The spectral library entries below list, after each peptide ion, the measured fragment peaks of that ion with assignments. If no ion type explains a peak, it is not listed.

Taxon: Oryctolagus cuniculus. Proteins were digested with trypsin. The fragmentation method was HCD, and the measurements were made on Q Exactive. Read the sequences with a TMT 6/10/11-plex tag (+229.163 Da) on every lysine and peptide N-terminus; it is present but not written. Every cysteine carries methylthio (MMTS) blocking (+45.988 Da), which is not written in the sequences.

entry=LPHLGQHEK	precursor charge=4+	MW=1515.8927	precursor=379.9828
101.071 / 4% "imm(Q)";
102.055 / 7% "imm(E)";
110.072 / 100% "imm(H)";
207.124 / 2% "internal-PH-28";
230.170 / 33% "intact tag";
235.119 / 3% "internal-PH";
289.186 / 9% "b3^2";
315.259 / 11% "a1";
321.692 / 8% "y3^2";
343.254 / 48% "b1";
374.239 / 4% "b5^2";
376.275 / 16% "y1";
376.714 / 3% "y4-18^2";
377.208 / 3% "y4-17^2";
440.307 / 9% "b2";
470.775 / 3% "y6^2";
487.307 / 3% "y2-18";
505.318 / 15% "y2";
577.366 / 9% "b3";
642.376 / 5% "y3";
827.448 / 2% "y5"
Certainty: 99%

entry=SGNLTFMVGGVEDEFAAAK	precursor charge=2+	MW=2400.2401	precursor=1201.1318
230.170 / 100% "intact tag";
317.201 / 40% "b1";
376.276 / 75% "y1";
447.312 / 79% "y2";
488.268 / 49% "b3";
518.352 / 52% "y3";
601.349 / 60% "b4";
702.399 / 47% "b5";
849.467 / 62% "b6";
980.514 / 68% "b7";
1079.573 / 76% "b8";
1322.677 / 52% "y11"
Certainty: 99%

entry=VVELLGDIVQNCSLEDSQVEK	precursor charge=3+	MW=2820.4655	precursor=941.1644
101.072 / 13% "imm(Q)";
228.134 / 10% "internal-VQ";
230.170 / 36% "intact tag";
286.140 / 13% "internal-LGD";
329.239 / 12% "b1";
376.275 / 50% "y1";
428.306 / 17% "b2";
505.318 / 59% "y2";
557.349 / 31% "b3";
604.387 / 40% "y3";
670.433 / 60% "b4";
732.447 / 14% "y4";
783.515 / 24% "b5";
819.474 / 19% "y5";
934.500 / 23% "y6";
955.566 / 100% "b7";
1063.540 / 14% "y7";
1068.649 / 41% "b8";
1167.714 / 17% "b9";
1263.663 / 13% "y9"
Certainty: 99%

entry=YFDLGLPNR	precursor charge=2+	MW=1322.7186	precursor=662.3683
112.087 / 10% "imm(R-17)";
120.081 / 8% "imm(F)";
157.108 / 5% "y1-18";
175.119 / 60% "y1";
212.103 / 25% "internal-PN";
230.170 / 100% "intact tag";
272.135 / 25% "y2-17";
365.238 / 23% "a1";
369.188 / 77% "y3-17";
386.214 / 25% "y3";
393.233 / 28% "b1";
512.305 / 6% "a2";
539.288 / 5% "y5-17";
540.301 / 9% "b2";
556.319 / 7% "y5";
652.376 / 6% "y6-17";
655.329 / 66% "b3";
669.403 / 75% "y6";
768.411 / 17% "b4";
784.432 / 9% "y7";
825.432 / 64% "b5";
910.519 / 13% "a6";
931.497 / 14% "y8";
938.519 / 19% "b6"
Certainty: 99%

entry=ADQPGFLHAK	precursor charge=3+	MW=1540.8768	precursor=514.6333
101.071 / 2% "imm(Q)";
110.071 / 100% "imm(H)";
120.081 / 65% "imm(F)";
155.081 / 7% "internal-PG";
181.108 / 5% "internal-HA-28";
209.103 / 9% "internal-HA";
223.155 / 4% "internal-LH-28";
230.170 / 23% "intact tag";
251.150 / 5% "internal-LH";
273.212 / 3% "a1";
292.689 / 33% "y3^2";
301.206 / 6% "b1";
302.149 / 5% "internal-PGF";
349.232 / 3% "y4^2";
376.275 / 31% "y1";
416.233 / 34% "b2";
447.312 / 77% "y2";
499.802 / 2% "y7^2";
516.297 / 6% "a3";
527.266 / 2% "b3-17";
544.292 / 56% "b3";
584.370 / 31% "y3";
641.345 / 4% "b4";
670.371 / 3% "a5";
697.455 / 6% "y4";
698.366 / 36% "b5";
817.440 / 19% "a6";
845.434 / 21% "b6";
930.521 / 3% "a7";
958.518 / 8% "b7"
Certainty: 99%

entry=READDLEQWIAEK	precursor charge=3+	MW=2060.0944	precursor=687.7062
159.091 / 100% "imm(W)";
230.170 / 38% "intact tag";
351.192 / 31% "b4^2";
376.275 / 44% "y1";
408.706 / 76% "b5^2";
505.318 / 34% "y2";
529.769 / 25% "b7^2";
576.353 / 95% "y3";
593.800 / 20% "b8^2";
594.297 / 27% "b8^2 isotope";
689.439 / 36% "y4";
799.376 / 14% "b5-17";
816.401 / 22% "b5";
1030.529 / 16% "a7";
1058.531 / 22% "b7";
1186.592 / 16% "b8"
Certainty: 99%